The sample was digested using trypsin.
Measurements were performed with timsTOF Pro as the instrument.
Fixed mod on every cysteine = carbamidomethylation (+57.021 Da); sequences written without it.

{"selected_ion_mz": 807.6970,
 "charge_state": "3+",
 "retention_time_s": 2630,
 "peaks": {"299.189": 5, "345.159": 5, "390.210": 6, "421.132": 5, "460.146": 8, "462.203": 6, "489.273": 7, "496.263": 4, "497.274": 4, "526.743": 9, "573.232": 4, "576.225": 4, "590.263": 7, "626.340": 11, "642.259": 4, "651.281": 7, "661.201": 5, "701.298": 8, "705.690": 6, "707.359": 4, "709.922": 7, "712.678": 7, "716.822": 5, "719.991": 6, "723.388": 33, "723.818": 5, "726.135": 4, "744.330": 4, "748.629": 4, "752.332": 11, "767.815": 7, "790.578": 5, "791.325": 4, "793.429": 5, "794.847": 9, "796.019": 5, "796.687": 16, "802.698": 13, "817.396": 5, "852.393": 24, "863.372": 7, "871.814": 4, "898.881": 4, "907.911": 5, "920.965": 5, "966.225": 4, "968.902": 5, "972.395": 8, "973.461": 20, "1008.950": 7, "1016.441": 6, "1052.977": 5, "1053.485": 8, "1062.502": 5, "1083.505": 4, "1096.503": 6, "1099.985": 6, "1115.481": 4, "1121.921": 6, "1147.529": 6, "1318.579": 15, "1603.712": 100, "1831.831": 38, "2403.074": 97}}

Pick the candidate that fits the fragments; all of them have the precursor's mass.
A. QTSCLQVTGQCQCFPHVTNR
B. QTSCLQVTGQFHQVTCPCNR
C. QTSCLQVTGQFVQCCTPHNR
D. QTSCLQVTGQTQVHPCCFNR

A
The b and y ions that match come to 14 for A, 9 for B, 9 for C and 9 for D.

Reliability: 0.99
Fragment ions: y(15) (1831.831), y(6) (723.388), y(14)^2+ (852.393), y(10) (1318.579), y(12)^2+ (752.332), y(5) (626.340), y(17)^2+ 13C (1053.485), b(6)-NH3 (701.298), b(4)-NH3 (460.146), y(4) (489.273), b(5) (590.263), y(10)-NH3^2+ (651.281), TSCL internal (462.203), y(3) (390.210), y(18)^2+ (1096.503), b(17)^2+ (1016.441), y(17)^2+ (1052.977), b(7) (817.396), y(11)^2+ (723.818), y(15)-NH3^2+ (907.911), b(5)-NH3 (573.232), b(19)-NH3^2+ (1115.481)